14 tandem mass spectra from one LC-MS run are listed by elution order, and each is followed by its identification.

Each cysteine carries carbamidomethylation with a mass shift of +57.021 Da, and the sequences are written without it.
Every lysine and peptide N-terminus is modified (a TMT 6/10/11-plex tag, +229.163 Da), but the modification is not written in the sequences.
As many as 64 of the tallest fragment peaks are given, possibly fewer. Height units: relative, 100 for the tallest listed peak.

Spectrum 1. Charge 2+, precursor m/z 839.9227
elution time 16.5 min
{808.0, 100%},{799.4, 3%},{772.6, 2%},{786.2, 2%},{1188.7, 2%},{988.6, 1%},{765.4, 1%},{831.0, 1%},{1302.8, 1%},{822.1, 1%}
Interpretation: M[Oxidation]NAEQQLQSTQR (90%)
Share of listed intensity explained: 0% | Taxon: Homo sapiens
Matched peaks: no assignments

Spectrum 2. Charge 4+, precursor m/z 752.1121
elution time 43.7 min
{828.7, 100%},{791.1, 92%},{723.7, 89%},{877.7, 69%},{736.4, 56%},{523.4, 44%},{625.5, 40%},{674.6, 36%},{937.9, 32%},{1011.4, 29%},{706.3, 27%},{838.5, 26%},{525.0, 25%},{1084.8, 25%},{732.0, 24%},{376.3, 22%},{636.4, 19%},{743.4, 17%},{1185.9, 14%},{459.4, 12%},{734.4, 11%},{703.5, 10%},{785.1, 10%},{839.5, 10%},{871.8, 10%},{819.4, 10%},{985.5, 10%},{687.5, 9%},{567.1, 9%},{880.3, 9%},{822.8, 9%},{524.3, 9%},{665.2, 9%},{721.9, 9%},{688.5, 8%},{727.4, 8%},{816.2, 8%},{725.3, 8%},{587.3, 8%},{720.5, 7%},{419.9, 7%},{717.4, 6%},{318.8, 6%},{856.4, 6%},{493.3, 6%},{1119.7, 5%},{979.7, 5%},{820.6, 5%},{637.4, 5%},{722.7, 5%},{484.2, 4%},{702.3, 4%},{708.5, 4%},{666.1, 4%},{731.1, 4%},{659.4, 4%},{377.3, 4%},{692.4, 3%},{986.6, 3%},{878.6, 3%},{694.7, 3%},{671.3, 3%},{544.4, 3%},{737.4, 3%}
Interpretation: RQENPGHPGGAGGGEQDFM[Oxidation]SDLM[Oxidation]K (99%)
Share of listed intensity explained: 62% | Taxon: Homo sapiens
Matched peaks: 828.7 b22+++, 791.1 b21+++, 877.7 b23+++, 523.4 y2, 625.5 b17+++ or b3-H2O, 674.6 b18+++, 937.9 b17++, 1011.4 b18++, 838.5 y5, 525.0 b7++, 1084.8 b19++, 376.3 y1, 636.4 y3, 1185.9 b21++, 734.4 y4-NH3, 839.5 y5 iso1, 985.5 y6, 567.1 y7++, 880.3 b16++, 524.3 y2 iso1, 816.2 b15++, 419.9 y5++, 318.8 y3++, 493.3 y6++, 979.7 y17++, 637.4 y3 iso1, 377.3 y1 iso1, 986.6 y6 iso1, 694.7 b12++

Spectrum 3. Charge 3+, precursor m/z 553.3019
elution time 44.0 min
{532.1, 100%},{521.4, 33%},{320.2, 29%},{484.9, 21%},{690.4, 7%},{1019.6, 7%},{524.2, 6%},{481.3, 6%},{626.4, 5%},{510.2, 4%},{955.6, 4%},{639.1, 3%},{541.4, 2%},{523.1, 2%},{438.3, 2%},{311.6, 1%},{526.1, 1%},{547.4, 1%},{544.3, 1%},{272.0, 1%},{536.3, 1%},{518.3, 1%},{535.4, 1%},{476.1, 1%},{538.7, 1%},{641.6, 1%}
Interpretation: M[Oxidation]VVDLTDPNRPR (90%)
Share of listed intensity explained: 32% | Taxon: Homo sapiens
Matched peaks: 320.2 y5++, 484.9 y8++, 690.4 b4, 1019.6 b7, 524.2 y4-H2O, 510.2 b7++, 639.1 y5

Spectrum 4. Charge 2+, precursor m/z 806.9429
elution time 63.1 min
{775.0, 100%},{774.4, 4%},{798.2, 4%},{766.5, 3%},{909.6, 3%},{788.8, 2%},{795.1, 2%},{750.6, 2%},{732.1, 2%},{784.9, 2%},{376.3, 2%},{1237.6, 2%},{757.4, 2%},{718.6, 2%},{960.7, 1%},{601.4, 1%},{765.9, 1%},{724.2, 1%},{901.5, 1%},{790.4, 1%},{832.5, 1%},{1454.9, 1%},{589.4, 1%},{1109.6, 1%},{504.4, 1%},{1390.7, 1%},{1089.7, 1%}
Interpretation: FM[Oxidation]EQNTLQK (90%)
Share of listed intensity explained: 6% | Taxon: Homo sapiens
Matched peaks: 798.2 parent-H2O++, 376.3 y1, 1237.6 b8, 1109.6 b7, 504.4 y2

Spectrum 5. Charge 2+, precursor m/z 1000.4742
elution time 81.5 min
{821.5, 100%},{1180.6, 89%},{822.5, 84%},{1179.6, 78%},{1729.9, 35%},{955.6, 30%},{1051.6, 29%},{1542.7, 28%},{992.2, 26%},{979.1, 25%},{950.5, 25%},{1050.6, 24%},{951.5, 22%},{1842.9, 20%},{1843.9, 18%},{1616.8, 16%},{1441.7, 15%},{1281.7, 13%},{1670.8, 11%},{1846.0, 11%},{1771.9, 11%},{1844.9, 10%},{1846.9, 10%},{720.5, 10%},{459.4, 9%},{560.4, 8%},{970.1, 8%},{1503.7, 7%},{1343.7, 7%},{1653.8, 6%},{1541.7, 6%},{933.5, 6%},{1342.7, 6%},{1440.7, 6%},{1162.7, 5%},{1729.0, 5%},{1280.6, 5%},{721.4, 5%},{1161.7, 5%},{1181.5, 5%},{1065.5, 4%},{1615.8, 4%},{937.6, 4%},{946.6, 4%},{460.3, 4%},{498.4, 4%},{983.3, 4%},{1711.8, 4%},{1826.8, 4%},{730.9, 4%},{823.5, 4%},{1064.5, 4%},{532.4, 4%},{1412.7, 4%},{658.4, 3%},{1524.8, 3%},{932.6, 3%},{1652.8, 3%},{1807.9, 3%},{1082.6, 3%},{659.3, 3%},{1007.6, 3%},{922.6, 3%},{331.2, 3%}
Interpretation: TQTCTEGGDYCLIPR (99%)
Share of listed intensity explained: 37% | Taxon: Homo sapiens
Matched peaks: 821.5 y6 or b5, 1179.6 y10, 950.5 b6, 1050.6 y9, 720.5 b4, 459.4 b2, 560.4 b3, 1541.7 y13, 933.5 b6-NH3, 1342.7 b10, 1440.7 y12, 1729.0 b13, 1280.6 y11, 721.4 b4 iso1, 1615.8 b12, 498.4 y4, 1711.8 b13-NH3, 1064.5 b8, 532.4 a3, 658.4 y5, 1524.8 y13-NH3, 932.6 b6-H2O, 1652.8 y14-NH3, 1807.9 b14-H2O, 1007.6 b7, 922.6 a6, 331.2 b1

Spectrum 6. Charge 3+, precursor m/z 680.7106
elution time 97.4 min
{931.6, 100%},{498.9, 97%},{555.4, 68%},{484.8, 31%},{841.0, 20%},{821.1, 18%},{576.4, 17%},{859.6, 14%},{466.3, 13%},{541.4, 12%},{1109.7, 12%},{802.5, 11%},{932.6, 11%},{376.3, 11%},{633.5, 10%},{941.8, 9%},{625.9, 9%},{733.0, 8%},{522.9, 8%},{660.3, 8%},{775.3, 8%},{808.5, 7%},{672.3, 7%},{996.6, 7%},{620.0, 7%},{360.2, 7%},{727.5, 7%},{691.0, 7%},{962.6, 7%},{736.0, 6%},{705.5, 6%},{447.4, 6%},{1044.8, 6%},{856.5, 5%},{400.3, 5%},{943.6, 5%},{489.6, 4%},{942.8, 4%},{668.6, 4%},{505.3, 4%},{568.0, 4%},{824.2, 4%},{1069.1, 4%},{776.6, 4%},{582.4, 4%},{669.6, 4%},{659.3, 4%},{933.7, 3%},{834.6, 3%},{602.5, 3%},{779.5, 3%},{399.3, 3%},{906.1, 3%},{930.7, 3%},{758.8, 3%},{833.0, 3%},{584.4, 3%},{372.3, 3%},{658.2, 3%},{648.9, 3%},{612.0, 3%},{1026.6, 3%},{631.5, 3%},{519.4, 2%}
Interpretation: QAFPEGHLPEESLK (99%)
Share of listed intensity explained: 60% | Taxon: Homo sapiens
Matched peaks: 931.6 y6, 498.9 b7++, 555.4 b8++, 576.4 b3 or y3, 859.6 b6, 466.3 y6++, 1109.7 b8, 802.5 b5, 932.6 y6 iso1, 376.3 y1, 733.0 y11++ or b11++, 522.9 y7++, 996.6 b7, 620.0 y9++, 705.5 y4, 1044.8 y7, 668.6 b10++, 776.6 b12++, 834.6 y5

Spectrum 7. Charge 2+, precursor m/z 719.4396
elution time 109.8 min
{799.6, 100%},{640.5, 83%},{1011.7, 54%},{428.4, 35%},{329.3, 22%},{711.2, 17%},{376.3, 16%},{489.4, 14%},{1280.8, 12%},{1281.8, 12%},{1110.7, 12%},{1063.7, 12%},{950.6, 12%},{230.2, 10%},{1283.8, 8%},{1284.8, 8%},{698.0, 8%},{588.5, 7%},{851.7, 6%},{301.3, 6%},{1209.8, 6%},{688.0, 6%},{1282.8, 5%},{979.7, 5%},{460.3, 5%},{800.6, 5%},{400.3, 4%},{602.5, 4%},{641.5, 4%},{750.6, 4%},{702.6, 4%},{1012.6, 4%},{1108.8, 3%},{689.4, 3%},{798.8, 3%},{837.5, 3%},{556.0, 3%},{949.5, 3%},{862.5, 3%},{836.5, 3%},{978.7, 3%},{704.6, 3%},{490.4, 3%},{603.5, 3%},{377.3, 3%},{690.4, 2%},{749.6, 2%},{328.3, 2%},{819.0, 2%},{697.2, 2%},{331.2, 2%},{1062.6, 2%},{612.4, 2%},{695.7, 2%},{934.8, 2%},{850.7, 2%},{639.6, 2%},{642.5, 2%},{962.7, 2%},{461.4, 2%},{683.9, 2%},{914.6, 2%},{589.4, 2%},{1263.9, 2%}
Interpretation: TEQTFILK (90%)
Share of listed intensity explained: 12% | Taxon: Homo sapiens
Matched peaks: 376.3 y1, 489.4 y2, 588.5 b3, 460.3 b2, 602.5 y3, 689.4 b4, 949.5 b6, 836.5 b5, 978.7 y6, 490.4 y2 iso1, 377.3 y1 iso1, 749.6 y4, 331.2 b1, 1062.6 b7, 461.4 b2 iso1, 589.4 b3 iso1

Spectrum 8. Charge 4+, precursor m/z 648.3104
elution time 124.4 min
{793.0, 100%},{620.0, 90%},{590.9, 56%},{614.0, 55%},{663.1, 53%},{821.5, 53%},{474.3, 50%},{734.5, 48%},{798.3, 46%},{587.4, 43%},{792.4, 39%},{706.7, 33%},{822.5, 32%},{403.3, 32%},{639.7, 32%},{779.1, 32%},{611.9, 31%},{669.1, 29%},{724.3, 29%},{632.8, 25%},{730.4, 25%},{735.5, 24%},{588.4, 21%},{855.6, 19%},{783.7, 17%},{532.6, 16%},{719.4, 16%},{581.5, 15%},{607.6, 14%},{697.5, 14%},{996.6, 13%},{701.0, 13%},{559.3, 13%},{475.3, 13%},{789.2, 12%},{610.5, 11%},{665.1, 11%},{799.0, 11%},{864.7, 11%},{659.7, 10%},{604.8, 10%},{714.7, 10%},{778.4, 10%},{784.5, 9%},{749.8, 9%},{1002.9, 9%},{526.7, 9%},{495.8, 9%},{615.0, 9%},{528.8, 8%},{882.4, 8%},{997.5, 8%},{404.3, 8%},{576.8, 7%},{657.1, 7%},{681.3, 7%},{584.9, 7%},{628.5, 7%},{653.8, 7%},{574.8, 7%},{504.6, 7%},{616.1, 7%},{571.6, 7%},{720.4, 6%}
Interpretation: TVECYNPHTDHWSFLAPMR (99%)
Share of listed intensity explained: 48% | Taxon: Homo sapiens
Matched peaks: 620.0 b13+++, 590.9 b12+++, 821.5 y7, 474.3 y4, 734.5 y6, 798.3 y13++, 587.4 y5, 792.4 b11++, 706.7 b15+++, 822.5 y7 iso1, 403.3 y3, 735.5 y6 iso1, 588.4 y5 iso1, 719.4 b4, 996.6 b6, 559.3 b3, 475.3 y4 iso1, 1002.9 b14++, 882.4 b5, 997.5 b6 iso1, 404.3 y3 iso1, 504.6 y8++, 720.4 b4 iso1

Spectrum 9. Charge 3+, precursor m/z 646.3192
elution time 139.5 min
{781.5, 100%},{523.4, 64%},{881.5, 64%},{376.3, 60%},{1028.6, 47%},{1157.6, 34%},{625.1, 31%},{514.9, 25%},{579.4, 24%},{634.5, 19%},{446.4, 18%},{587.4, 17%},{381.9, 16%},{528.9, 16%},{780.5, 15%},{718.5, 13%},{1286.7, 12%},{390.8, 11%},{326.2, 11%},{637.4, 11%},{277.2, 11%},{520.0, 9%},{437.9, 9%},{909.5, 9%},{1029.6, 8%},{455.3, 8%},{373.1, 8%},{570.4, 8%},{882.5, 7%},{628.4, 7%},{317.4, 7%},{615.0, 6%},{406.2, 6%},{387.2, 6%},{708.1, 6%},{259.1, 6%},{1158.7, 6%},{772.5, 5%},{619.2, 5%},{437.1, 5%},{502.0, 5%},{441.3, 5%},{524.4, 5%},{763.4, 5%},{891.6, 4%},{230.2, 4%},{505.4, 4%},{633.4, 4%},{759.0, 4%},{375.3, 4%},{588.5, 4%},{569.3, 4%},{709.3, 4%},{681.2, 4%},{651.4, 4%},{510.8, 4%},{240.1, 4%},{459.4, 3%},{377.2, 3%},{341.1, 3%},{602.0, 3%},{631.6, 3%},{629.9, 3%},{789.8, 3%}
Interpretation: MLDEYFEEQM[Oxidation]K (99%)
Share of listed intensity explained: 75% | Taxon: Homo sapiens
Matched peaks: 781.5 b10++, 523.4 y2, 881.5 b5, 376.3 y1, 1028.6 b6, 1157.6 b7, 514.9 b6++, 579.4 b7++, 634.5 y3-NH3, 446.4 a2, 528.9 y6++, 780.5 y4, 718.5 b4, 1286.7 b8, 390.8 y4++, 326.2 y3++, 520.0 y6-H2O++, 909.5 y5, 1029.6 b6 iso1, 455.3 y5++, 570.4 b7-H2O++, 882.5 b5 iso1, 708.1 b9++, 1158.7 b7 iso1, 772.5 b10-H2O++, 441.3 b5++, 524.4 y2 iso1, 763.4 y4-NH3, 505.4 y2-H2O, 633.4 y3-H2O, 651.4 y3, 377.2 y1 iso1

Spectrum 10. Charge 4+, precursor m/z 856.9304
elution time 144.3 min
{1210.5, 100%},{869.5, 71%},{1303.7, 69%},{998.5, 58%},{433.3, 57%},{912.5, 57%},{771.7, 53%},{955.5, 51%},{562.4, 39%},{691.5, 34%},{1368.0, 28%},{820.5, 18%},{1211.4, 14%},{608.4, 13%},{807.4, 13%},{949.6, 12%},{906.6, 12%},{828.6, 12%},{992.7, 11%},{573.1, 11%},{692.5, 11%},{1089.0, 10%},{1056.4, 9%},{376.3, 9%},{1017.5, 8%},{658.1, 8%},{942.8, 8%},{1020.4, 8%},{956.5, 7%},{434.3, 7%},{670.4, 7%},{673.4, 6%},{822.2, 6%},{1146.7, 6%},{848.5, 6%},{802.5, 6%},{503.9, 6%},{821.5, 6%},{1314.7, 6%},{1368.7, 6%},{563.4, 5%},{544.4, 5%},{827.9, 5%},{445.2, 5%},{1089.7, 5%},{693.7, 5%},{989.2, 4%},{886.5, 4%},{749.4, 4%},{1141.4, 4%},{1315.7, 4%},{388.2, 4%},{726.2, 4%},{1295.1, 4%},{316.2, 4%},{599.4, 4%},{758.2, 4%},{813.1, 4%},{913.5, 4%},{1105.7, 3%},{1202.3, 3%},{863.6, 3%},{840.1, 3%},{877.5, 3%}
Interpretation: QQLAGCQEAVNLLQQQHDQWEEEGK (99%)
Share of listed intensity explained: 61% | Taxon: Homo sapiens
Matched peaks: 1210.5 b19++, 869.5 b6-H2O, 998.5 b7-NH3 or y14++, 433.3 y2, 771.7 b12++, 562.4 y3, 691.5 y4, 1368.0 b21++, 820.5 y5, 608.4 b9++, 573.1 b8++, 692.5 y4 iso1, 1089.0 b17++, 1056.4 y15++, 376.3 y1, 434.3 y2 iso1, 670.4 b4, 673.4 y4-H2O, 802.5 y5-H2O, 503.9 y6++, 821.5 y5 iso1, 1314.7 b10, 1368.7 y9-H2O, 563.4 y3 iso1, 544.4 y3-H2O, 827.9 b13++, 1315.7 b10 iso1, 599.4 b3, 1105.7 y16++

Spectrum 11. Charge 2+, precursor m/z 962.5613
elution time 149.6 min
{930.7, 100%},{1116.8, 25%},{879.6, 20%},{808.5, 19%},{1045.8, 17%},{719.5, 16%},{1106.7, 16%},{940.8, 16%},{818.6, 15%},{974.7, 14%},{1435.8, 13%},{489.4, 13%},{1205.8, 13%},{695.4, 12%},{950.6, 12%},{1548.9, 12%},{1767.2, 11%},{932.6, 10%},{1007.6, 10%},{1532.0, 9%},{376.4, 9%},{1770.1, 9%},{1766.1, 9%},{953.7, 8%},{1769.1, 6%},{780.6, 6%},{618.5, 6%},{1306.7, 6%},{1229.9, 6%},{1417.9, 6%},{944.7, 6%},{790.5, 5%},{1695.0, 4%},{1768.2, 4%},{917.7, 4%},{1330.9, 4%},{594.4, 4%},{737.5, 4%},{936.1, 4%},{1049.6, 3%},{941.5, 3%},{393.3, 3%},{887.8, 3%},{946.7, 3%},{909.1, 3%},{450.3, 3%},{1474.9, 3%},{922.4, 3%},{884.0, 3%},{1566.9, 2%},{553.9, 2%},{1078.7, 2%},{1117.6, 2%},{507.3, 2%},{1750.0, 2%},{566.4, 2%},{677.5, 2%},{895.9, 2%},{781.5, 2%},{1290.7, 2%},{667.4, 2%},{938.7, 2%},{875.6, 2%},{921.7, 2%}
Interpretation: YGGSTIAAGVVTEIK (99%)
Share of listed intensity explained: 60% | Taxon: Homo sapiens
Matched peaks: 1116.8 y9, 879.6 b7, 808.5 b6, 1045.8 y8, 719.5 y4, 1106.7 b10, 818.6 y5, 974.7 y7, 1435.8 b13, 489.4 y2 or b3-H2O, 1205.8 b11, 695.4 b5, 950.6 b8, 1548.9 b14, 932.6 b8-H2O, 1007.6 b9, 1532.0 y14, 376.4 y1, 953.7 parent-H2O++, 780.6 a6, 618.5 y3, 1306.7 b12, 1229.9 y10, 790.5 b6-H2O, 917.7 y6, 1330.9 y11, 594.4 b4, 393.3 b1, 450.3 b2, 1474.9 y13, 1078.7 a10, 1117.6 y9 iso1, 507.3 b3, 566.4 a4, 677.5 b5-H2O, 667.4 a5

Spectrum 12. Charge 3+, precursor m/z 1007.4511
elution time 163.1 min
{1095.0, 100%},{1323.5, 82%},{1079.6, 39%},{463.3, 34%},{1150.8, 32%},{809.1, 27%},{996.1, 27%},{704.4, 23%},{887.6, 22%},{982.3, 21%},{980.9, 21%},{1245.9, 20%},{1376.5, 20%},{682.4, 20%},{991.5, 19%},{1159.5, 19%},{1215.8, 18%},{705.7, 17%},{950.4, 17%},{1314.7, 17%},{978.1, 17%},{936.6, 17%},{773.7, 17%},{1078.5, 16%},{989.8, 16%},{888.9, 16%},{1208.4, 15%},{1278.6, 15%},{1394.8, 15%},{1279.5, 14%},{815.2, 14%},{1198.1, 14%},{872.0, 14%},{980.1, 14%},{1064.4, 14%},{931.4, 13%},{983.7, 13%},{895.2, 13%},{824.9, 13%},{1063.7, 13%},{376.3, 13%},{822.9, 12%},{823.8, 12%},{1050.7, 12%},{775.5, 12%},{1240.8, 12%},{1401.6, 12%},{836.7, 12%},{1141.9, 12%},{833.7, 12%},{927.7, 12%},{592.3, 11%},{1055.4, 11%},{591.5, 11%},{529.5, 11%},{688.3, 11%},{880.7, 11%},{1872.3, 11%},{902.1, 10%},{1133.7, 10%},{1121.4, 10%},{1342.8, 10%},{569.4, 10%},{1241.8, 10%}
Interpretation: CYESFM[Oxidation]SGADSFDEMNAELQSK (85%); something else (15%)
Share of listed intensity explained: 18% | Taxon: Homo sapiens
Matched peaks: 463.3 y2, 1150.8 b7, 704.4 y4, 887.6 y6-NH3, 682.4 b3, 1215.8 b19++, 1278.6 b9 or y9, 872.0 y13++ or b13++, 376.3 y1, 833.7 y5, 591.5 y3

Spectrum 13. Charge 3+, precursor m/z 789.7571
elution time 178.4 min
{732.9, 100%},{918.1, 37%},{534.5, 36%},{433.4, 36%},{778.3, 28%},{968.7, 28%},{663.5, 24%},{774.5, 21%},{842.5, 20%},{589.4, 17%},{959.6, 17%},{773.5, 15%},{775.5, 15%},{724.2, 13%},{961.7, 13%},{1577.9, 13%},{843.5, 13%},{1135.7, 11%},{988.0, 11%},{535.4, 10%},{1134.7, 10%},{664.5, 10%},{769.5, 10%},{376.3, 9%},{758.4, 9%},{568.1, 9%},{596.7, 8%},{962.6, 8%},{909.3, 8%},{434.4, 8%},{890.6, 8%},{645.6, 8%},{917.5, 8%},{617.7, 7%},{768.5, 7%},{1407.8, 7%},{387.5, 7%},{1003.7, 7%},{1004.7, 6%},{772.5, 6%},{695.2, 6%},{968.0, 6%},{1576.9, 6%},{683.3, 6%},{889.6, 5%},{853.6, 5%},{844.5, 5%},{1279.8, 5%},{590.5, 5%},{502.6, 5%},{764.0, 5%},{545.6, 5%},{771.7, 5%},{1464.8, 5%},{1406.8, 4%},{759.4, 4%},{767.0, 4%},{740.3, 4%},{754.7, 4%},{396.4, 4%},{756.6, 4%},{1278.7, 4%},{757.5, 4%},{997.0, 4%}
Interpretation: VFIWNNMGSQGIQETGK (99%)
Share of listed intensity explained: 51% | Taxon: Homo sapiens
Matched peaks: 732.9 b11++, 534.5 y3, 433.4 y2, 663.5 y4, 774.5 y5-NH3, 773.5 y5-H2O, 961.7 y7, 535.4 y3 iso1, 1134.7 b7, 664.5 y4 iso1, 376.3 y1, 568.1 b7++, 596.7 b8++, 962.6 y7 iso1, 434.4 y2 iso1, 645.6 y4-H2O, 917.5 b14++, 617.7 y10++, 1003.7 b6, 968.0 b15++, 1576.9 b12, 889.6 b5, 545.6 y8++, 1406.8 b10, 740.3 y12++, 396.4 y5++, 1278.7 b9

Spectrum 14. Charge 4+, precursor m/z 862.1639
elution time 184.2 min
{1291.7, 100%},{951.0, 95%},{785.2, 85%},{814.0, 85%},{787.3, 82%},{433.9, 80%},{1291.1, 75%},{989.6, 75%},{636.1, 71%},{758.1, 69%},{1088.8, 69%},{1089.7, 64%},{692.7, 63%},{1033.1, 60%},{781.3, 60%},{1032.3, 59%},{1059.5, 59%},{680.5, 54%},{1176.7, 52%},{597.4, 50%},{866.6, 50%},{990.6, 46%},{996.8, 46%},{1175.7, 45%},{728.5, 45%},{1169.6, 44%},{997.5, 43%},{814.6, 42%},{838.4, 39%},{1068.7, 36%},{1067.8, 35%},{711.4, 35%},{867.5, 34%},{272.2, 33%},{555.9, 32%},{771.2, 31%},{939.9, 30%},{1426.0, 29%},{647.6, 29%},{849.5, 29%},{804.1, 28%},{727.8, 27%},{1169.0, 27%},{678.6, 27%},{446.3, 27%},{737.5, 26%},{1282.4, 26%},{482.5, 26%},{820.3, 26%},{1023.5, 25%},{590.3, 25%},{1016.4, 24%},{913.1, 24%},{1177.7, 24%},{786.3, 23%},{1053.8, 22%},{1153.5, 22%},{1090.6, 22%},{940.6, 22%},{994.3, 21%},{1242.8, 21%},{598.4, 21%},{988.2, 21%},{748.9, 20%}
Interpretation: ESPHGEPFCLANYPSAFHSVMFNPVEPR (99%)
Share of listed intensity explained: 47% | Taxon: Homo sapiens
Matched peaks: 785.2 b12++, 433.9 b6++, 1291.1 y22++, 989.6 y8, 636.1 b9++, 758.1 b18+++, 1088.8 y19++ or y9, 692.7 b10++, 1032.3 y18++, 680.5 b4, 597.4 y5, 866.6 b6 or b13++, 990.6 y8 iso1, 996.8 y17++, 1175.7 y10, 1067.8 b17++, 711.4 y6, 272.2 y2, 555.9 b8++, 939.9 y16++, 727.8 b11++, 1169.0 y20++, 446.3 b2, 737.5 b5, 482.5 b7++ or y4-H2O, 994.3 b16++, 598.4 y5 iso1

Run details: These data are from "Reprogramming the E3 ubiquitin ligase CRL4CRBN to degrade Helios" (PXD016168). Sample origin: Homo sapiens. Sample details: run type: fraction series; strain: Jurkat; material: cells; health: T-cell acute lymphoblastic leukemia cell line; time: 4 hours; tmt channels: vehicle (DMSO) x3, ALV1 1 µM, ALV2 1 µM; fraction: 19. Proteolysis was carried out with trypsin. Acquisition: CID on Orbitrap Fusion Lumos. Fragment tolerance: 0.5 m/z.